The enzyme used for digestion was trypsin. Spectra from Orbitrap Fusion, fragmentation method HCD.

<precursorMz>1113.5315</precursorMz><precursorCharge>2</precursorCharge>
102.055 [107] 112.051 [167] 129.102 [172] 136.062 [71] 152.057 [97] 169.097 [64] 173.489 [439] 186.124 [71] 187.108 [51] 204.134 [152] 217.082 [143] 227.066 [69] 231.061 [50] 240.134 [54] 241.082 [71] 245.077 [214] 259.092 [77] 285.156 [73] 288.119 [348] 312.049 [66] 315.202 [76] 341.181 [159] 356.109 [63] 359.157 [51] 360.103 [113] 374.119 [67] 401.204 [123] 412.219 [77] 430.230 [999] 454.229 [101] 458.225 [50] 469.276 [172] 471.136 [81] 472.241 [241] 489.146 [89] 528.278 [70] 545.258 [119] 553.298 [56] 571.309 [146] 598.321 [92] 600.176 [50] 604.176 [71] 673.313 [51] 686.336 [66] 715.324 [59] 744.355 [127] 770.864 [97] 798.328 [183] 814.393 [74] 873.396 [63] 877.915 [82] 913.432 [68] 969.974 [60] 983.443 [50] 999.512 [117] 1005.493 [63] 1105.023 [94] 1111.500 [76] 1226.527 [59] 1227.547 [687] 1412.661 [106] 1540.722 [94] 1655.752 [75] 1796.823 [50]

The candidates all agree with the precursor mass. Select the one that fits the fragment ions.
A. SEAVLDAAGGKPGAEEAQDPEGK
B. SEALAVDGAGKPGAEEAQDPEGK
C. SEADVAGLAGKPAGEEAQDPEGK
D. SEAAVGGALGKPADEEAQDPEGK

B, peptide SEALAVDGAGKPGAEEAQDPEGK.

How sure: 99%
Fragment ions:
204.134 y2
430.230 y4
545.258 y5
673.313 y6
744.355 y7
873.396 y8
1227.547 y12
1412.661 y14
1540.722 y16
770.864 y16 2+
1655.752 y17
877.915 y18 2+
913.432 y19 2+
969.974 y20 2+
1005.493 y21 2+
217.082 b2
288.119 b3
401.204 b4
472.241 b5
571.309 b6
686.336 b7
814.393 b9
999.512 b11
1796.823 b19
129.102 y1-H2O
186.124 y2-H2O
187.108 y2-NH3
412.219 y4-H2O
454.229 b5-H2O
553.298 b6-H2O
1105.023 parent-NH3 2+
241.082 int(EE-H2O)
259.092 int(EE)
102.055 immonium E